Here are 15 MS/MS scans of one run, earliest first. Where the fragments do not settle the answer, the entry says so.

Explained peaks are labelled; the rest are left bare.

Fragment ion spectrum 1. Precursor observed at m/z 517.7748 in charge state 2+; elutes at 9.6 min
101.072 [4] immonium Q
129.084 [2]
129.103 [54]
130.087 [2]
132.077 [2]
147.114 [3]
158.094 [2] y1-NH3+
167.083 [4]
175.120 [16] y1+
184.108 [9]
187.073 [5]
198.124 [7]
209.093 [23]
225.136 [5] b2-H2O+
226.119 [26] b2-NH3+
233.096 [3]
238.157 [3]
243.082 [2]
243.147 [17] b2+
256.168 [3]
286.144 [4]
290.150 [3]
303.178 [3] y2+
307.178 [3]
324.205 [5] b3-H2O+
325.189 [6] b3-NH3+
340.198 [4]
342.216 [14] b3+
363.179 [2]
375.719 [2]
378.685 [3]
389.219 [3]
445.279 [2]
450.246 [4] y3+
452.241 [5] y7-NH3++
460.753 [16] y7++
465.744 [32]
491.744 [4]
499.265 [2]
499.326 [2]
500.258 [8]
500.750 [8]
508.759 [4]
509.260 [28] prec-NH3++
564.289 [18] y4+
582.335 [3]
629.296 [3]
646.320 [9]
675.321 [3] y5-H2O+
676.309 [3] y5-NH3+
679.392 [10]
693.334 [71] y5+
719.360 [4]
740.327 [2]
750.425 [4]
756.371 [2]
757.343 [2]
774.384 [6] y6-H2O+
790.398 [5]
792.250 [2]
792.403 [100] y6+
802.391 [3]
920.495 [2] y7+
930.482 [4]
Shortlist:
  NKVENFQR - firm

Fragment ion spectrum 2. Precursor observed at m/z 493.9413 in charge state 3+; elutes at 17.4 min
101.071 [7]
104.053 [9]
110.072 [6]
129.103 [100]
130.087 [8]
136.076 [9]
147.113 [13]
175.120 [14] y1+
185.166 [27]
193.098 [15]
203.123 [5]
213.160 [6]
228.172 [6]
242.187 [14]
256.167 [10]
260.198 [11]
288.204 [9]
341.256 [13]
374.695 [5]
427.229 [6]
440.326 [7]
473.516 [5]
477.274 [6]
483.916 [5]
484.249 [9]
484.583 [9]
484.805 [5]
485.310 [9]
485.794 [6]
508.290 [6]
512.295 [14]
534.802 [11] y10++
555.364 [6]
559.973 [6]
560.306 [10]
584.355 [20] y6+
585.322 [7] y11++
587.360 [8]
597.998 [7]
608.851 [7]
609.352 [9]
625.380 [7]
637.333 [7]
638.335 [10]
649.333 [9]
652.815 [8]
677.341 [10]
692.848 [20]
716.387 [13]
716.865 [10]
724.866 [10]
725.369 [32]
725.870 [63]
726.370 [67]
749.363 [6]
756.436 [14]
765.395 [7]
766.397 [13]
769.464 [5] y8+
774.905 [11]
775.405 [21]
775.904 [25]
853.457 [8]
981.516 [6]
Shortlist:
  NPVTPW[+15.9949]GKPALGAR - speculative

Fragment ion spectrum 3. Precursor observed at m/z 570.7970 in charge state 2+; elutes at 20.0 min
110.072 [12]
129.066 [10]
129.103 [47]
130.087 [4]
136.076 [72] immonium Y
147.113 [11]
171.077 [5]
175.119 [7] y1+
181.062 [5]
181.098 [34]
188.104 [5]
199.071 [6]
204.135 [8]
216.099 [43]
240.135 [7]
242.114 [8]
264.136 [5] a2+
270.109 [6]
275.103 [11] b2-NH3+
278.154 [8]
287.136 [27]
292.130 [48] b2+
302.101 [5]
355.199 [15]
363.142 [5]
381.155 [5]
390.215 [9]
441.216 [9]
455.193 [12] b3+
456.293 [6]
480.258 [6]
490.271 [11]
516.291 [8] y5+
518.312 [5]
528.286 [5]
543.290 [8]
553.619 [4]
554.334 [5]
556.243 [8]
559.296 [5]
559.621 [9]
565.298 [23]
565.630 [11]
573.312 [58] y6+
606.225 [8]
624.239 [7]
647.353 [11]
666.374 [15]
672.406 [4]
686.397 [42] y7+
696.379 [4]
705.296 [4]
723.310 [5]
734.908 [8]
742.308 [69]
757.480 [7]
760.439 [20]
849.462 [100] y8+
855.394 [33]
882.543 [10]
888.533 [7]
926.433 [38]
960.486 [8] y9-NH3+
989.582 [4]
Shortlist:
  YQYLGGVNAR - firm

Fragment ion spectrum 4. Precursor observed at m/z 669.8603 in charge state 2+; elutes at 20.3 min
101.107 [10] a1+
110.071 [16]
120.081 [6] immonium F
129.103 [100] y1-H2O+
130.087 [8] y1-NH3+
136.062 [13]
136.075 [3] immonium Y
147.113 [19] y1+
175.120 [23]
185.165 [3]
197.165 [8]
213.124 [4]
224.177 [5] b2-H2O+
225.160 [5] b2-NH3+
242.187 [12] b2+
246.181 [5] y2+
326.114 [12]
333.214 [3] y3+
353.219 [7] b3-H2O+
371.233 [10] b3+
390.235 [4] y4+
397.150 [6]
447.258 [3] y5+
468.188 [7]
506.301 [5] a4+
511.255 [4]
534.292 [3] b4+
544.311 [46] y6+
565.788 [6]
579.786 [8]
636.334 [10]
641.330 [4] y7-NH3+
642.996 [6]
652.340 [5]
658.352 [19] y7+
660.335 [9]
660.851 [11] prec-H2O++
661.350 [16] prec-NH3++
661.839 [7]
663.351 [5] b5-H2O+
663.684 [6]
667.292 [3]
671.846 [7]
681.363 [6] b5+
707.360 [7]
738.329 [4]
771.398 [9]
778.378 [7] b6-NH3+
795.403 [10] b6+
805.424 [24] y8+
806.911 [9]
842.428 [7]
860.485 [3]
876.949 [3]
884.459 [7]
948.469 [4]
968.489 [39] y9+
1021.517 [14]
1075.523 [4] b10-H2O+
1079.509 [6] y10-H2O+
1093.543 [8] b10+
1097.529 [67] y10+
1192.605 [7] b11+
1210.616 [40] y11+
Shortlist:
  KLEYFNPGGSVK - firm

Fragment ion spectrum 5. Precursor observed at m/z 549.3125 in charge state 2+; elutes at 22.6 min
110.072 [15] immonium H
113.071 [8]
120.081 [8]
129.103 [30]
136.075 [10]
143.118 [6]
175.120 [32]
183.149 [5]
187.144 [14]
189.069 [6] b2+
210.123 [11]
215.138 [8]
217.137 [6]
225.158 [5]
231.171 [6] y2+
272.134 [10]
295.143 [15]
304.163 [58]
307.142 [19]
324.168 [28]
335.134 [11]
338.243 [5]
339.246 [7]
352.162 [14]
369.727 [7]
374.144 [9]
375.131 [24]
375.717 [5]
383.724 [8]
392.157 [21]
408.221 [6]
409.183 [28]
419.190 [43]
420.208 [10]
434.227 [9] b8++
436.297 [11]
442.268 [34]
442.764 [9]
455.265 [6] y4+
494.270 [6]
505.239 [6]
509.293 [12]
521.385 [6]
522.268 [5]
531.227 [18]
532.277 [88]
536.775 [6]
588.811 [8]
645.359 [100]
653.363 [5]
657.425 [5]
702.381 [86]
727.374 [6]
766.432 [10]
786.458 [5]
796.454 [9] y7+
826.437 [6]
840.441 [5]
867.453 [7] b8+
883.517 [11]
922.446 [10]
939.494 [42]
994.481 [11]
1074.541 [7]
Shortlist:
  GMINKVSHLV - speculative

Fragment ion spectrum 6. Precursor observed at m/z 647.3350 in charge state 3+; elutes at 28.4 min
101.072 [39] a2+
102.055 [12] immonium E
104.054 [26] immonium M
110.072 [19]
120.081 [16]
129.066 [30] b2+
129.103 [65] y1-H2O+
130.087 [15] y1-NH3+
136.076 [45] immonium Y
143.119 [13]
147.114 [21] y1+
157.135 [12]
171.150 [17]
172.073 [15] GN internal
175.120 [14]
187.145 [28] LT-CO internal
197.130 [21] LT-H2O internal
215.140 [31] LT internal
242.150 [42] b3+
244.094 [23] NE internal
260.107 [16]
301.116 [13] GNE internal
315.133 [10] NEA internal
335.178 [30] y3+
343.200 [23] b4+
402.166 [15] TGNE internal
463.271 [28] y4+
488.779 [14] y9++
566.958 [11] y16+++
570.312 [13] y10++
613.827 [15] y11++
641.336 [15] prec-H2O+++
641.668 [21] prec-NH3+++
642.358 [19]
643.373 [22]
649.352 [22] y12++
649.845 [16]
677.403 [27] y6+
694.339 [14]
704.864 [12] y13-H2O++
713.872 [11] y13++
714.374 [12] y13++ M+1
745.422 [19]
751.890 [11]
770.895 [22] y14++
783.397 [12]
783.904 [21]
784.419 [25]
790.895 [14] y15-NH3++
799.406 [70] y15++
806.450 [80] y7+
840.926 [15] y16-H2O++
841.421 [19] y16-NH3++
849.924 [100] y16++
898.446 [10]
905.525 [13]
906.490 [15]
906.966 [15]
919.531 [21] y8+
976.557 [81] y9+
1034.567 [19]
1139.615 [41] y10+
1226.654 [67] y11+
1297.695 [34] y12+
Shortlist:
  GALTGNEASYGIETLKGMK - firm

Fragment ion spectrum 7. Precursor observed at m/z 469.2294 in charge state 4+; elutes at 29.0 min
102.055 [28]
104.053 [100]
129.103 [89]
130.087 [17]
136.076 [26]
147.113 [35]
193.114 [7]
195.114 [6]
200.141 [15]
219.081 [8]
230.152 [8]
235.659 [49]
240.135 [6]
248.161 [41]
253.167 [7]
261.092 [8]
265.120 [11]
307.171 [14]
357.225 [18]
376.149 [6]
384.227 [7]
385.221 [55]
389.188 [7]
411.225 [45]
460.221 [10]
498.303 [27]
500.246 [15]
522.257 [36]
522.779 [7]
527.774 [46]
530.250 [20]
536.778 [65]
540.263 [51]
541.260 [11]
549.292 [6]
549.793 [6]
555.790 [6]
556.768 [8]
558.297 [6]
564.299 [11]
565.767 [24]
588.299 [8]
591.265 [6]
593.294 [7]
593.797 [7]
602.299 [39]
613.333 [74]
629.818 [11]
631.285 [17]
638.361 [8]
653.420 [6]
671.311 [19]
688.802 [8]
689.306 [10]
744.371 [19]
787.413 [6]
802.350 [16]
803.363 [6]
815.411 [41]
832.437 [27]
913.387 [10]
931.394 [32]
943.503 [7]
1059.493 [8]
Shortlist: unknown

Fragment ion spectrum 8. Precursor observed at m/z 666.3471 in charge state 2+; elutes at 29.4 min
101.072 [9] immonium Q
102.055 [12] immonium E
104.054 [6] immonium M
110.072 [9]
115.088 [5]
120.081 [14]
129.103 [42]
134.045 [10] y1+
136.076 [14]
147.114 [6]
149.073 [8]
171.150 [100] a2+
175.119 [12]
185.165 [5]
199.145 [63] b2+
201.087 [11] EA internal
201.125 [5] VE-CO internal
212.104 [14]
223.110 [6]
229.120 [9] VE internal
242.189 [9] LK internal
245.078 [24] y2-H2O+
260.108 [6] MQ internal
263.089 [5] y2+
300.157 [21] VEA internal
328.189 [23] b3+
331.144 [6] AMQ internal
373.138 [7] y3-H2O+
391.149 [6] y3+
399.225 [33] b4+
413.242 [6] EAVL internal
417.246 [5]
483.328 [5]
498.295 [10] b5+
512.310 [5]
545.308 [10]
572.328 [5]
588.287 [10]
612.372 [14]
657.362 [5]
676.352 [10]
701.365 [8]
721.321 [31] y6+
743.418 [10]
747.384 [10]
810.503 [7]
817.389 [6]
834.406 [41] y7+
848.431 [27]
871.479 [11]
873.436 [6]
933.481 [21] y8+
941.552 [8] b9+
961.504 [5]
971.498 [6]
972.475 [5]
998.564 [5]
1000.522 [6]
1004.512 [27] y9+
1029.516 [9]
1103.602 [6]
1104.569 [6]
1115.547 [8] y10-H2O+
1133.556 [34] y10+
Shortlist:
  VVEAVLKAMQED - firm

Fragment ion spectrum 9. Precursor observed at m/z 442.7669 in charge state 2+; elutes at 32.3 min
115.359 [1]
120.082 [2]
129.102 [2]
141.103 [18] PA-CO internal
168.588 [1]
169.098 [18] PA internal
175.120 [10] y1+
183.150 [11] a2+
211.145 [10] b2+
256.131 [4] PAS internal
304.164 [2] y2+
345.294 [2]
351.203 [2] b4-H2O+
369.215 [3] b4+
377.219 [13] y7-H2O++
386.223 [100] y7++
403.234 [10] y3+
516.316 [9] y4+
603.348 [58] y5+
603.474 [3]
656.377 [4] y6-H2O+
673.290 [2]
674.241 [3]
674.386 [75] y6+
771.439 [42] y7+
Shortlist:
  LPASLVER - firm

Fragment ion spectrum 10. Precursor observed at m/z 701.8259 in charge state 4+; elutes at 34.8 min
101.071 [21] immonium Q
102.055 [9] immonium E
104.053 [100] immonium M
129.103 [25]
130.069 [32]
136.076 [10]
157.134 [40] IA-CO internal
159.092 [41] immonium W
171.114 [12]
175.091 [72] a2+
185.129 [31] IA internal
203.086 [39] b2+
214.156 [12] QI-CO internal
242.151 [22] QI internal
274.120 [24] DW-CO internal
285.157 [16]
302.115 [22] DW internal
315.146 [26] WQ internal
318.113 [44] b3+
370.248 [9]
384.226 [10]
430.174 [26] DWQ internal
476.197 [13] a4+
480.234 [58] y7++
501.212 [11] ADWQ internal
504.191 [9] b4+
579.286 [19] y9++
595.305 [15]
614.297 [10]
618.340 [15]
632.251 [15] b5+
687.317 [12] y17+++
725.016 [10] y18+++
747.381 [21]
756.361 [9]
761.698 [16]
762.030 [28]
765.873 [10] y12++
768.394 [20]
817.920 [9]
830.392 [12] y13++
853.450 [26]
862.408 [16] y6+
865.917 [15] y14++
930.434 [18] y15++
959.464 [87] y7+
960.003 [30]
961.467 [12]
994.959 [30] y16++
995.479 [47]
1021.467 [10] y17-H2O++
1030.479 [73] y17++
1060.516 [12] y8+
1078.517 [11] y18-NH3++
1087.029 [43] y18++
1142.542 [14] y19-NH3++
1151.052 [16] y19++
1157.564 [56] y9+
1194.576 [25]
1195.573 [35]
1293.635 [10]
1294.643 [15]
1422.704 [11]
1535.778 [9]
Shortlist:
  MADWQIAEEAEKNMPTPGE[+14.0157]W[+15.9949]RER - speculative
  MADWQIAEEAEKNMPTP[+15.9949]GE[+14.0157]WRER - speculative
These differ only in where the modification sits.

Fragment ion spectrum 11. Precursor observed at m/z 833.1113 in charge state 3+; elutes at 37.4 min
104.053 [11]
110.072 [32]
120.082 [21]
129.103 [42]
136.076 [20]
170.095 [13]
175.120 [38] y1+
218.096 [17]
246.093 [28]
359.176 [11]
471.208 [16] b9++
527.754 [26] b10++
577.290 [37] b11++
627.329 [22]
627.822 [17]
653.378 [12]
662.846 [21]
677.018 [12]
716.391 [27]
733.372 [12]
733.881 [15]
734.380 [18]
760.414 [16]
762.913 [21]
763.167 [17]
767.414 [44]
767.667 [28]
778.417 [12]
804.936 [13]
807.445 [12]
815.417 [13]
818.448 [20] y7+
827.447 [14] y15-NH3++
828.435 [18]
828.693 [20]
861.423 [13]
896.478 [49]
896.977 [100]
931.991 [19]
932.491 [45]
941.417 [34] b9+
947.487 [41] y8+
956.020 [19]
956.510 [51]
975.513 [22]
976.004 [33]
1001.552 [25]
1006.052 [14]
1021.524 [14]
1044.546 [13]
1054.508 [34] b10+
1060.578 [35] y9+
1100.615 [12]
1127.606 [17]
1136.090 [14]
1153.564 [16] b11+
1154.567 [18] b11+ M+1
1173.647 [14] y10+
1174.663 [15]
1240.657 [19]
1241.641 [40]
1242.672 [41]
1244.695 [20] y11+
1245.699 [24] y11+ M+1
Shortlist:
  RQPSADNGDIVVALLEDEATVKR via the M+1 peak - good

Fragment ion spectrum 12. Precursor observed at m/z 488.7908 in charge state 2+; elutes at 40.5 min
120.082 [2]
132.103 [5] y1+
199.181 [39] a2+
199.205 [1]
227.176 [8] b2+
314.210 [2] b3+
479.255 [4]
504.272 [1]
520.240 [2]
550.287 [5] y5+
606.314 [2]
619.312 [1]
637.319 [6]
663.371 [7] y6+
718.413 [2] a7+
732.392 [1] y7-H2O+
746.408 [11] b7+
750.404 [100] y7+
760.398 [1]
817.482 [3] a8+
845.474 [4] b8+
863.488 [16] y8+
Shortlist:
  IISLAPEVI and a sodium ion in place of a proton (+21.982 Da), position not fixed by the fragments - good

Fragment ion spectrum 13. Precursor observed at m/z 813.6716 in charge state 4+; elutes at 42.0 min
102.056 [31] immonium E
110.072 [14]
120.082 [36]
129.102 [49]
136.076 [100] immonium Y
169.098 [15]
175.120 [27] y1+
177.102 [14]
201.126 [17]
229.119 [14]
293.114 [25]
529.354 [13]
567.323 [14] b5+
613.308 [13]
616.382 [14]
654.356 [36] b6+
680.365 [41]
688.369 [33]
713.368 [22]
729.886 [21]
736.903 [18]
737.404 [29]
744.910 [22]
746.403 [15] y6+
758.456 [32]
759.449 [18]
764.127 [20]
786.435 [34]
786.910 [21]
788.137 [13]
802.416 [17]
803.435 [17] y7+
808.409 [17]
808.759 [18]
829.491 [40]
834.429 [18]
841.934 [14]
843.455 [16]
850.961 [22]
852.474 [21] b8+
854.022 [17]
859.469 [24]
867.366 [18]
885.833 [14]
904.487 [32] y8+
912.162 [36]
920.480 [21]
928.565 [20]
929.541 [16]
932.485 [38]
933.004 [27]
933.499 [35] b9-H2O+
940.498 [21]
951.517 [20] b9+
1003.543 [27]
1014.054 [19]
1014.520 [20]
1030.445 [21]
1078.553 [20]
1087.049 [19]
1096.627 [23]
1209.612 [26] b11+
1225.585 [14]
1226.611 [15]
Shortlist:
  RPEIASPTVEEYYEVLGGEILTGSENLKR via the M+2 peak - good

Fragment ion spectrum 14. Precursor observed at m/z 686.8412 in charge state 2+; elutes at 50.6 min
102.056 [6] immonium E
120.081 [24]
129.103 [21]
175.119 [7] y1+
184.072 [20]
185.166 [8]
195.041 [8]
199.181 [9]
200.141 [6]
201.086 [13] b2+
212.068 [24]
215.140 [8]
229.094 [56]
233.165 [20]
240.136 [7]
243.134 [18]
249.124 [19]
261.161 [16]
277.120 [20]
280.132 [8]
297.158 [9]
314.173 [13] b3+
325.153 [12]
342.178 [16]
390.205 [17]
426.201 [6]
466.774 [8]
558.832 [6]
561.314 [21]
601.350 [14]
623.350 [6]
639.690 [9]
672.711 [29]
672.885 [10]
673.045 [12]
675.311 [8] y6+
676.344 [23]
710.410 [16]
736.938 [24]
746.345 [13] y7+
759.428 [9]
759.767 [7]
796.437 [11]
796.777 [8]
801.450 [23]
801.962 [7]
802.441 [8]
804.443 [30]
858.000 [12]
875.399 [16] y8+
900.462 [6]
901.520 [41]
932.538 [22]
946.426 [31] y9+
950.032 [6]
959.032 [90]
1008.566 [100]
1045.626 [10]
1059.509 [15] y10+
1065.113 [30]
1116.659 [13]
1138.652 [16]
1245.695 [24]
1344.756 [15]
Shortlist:
  AEILAEAANEEGR - tentative
  AEIIAEAANEEGR - tentative
I/L variants: identical fragment masses.

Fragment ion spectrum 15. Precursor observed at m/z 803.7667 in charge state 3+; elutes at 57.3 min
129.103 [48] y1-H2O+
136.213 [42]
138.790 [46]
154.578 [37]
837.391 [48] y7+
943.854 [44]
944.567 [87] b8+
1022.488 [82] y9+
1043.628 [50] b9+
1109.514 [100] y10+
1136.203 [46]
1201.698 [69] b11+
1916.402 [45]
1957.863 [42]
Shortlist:
  IRFLTLAEVTGVSGQEGD[+14.0157]FEVK - speculative
  IRFLTLAEVTGVSGQE[+14.0157]GDFEVK - speculative
  IRFLTLAEVTGVSGQEGDFE[+14.0157]VK - speculative
These differ only in where the modification sits.

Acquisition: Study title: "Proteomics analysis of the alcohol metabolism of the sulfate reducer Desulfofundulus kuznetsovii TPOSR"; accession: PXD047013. Organism of origin: Desulfofundulus sp. TPOSR. Recorded for this sample: strain: TPOSR (DSM 110707); genome: GCF_011393055.1; material: cells; treatment: lactate (20 mM) as electron donor; time: mid-exponential phase. Peptides were generated by digestion with trypsin. The instrument was Orbitrap Exploris 480, and the fragmentation method was HCD.